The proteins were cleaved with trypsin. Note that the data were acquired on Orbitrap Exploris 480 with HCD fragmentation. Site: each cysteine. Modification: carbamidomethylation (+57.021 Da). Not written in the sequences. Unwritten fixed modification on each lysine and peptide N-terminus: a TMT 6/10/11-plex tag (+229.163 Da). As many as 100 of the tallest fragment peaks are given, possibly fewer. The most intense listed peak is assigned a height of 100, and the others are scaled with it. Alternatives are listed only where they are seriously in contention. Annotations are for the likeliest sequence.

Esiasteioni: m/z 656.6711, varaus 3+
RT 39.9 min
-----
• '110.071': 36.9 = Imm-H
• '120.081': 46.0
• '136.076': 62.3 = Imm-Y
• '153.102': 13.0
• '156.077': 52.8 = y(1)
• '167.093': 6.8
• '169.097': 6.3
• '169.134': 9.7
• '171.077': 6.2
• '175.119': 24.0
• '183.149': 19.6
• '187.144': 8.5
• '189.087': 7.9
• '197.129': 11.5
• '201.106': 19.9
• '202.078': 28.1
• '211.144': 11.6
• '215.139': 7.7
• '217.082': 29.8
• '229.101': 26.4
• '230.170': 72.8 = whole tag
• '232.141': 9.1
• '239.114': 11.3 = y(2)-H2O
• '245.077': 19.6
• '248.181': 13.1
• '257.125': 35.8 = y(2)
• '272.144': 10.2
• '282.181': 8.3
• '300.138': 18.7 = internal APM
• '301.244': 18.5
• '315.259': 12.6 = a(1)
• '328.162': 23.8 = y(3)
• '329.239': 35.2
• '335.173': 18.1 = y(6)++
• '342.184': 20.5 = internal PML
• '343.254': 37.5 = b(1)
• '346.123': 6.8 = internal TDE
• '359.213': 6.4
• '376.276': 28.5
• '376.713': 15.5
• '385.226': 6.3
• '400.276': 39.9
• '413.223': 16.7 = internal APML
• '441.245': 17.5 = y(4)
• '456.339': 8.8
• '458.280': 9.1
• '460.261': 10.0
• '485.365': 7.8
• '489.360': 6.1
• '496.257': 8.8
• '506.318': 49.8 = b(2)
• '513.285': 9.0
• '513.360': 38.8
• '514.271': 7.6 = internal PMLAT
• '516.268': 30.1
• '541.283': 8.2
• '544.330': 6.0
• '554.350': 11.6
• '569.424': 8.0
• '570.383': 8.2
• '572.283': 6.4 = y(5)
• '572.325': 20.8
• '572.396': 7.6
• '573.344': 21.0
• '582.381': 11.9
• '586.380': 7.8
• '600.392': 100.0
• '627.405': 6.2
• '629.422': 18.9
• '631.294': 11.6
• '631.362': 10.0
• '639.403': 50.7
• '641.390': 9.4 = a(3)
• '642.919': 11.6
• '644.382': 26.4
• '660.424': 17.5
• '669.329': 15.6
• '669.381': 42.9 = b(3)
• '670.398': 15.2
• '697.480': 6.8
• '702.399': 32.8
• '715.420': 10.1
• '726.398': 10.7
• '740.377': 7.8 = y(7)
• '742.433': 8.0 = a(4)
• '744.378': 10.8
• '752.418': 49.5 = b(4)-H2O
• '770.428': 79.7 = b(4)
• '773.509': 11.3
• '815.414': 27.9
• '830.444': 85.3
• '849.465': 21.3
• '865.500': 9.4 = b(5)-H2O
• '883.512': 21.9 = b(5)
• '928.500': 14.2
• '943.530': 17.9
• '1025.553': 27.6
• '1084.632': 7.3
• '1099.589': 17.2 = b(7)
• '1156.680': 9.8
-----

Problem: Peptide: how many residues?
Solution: 15 residues in total.

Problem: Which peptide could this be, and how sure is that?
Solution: IYYTLTDEAPMLATH
Conf.: 0.99

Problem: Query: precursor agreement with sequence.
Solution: Against the calculated m/z of 656.6710, the error is +0.1 ppm.

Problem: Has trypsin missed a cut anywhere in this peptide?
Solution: The peptide contains none.

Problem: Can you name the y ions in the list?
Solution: y1, y2, y3, y4, y5, y6 and y7.